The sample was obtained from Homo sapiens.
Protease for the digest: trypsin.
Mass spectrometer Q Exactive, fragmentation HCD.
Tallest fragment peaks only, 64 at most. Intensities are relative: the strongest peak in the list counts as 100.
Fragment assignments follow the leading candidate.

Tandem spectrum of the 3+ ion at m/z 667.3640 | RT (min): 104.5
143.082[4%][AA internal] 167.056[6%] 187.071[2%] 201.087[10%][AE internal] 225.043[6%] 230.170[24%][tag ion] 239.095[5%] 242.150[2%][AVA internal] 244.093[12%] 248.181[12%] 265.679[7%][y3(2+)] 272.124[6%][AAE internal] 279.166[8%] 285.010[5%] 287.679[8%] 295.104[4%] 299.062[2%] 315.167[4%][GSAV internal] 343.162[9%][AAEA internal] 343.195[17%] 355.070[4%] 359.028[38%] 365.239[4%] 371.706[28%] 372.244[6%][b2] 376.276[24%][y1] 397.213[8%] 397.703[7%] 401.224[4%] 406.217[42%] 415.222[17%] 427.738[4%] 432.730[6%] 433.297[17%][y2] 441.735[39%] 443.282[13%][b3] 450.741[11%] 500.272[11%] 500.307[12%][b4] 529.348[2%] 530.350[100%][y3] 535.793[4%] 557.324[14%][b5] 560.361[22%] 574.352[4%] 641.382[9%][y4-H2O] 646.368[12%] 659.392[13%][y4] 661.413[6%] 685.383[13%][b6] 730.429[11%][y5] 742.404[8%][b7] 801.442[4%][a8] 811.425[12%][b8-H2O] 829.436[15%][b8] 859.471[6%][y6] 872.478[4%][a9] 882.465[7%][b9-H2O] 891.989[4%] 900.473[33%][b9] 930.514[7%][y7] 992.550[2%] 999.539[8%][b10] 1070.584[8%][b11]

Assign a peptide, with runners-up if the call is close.
[+229.1629]-AAAGGQGSAVAAEAEPGK[+229.1629]
Confidence in the match: 0.99
Other candidates: none close

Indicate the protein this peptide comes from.
Egl nine homolog 1 (EGLN1, Q9GZT9), residues 129 to 146.

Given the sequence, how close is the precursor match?
With a calculated m/z of 667.3653, the error comes to -1.9 ppm.